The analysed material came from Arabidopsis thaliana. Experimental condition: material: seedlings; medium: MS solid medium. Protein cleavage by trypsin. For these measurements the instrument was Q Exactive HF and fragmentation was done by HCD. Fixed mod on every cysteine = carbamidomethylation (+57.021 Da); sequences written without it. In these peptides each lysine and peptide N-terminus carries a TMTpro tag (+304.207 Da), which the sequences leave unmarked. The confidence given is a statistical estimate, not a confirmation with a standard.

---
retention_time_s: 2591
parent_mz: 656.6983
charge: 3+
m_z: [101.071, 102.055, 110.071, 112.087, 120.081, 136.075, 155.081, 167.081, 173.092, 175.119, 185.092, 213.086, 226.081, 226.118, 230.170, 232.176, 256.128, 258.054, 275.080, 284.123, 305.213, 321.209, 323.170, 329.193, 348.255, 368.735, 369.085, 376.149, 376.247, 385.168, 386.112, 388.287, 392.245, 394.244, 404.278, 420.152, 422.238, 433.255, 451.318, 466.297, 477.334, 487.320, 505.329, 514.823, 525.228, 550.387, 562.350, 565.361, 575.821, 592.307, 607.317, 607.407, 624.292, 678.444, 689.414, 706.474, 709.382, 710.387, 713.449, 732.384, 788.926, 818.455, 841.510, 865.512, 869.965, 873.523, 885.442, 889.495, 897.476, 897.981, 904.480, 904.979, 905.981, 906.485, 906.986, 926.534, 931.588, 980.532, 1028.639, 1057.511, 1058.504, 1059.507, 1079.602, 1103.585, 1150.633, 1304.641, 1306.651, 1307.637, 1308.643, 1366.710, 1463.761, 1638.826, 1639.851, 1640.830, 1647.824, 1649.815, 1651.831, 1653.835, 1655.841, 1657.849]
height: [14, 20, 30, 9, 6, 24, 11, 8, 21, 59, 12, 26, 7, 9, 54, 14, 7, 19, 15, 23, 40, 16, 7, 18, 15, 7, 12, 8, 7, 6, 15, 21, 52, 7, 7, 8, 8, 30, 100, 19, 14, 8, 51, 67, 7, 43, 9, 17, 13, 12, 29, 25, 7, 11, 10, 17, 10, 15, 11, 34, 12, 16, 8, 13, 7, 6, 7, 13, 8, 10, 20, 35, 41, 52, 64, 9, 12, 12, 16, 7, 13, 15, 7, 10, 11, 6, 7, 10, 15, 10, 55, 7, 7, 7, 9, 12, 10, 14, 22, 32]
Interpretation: SLPSEAVDEKER
Match probability: 99%
Mods: only the fixed ones | Elemental formula: C72[13C]14H144N18[15N]4O29 | Theoretical neutral mass: 1967.0821 Da | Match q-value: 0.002 | Order not shown by the fragments: K10-E11
Annotated peaks: y1 +R (175.119) | y3++ +KE (368.735) | y4++ +E (433.255) | y5 +D (980.532) | y6 +V (1079.602) | y7 +A (1150.633) | y7++ (575.821) | y9 +SE (1366.710) | y10 +P (1463.761) | y10++ (732.384) | y11++ +L (788.926) | b1 +S (392.245) | b2 +L (505.329) | b4 +PS (689.414) | b5 +E (818.455) | b6 +A (889.495) | b8 +VD (1103.585) | b2-H2O (487.320) | a2 (477.334) | internal-PSEA (385.168) | E immonium (102.055) | R-NH3 immonium (112.087) | intact tag (305.213)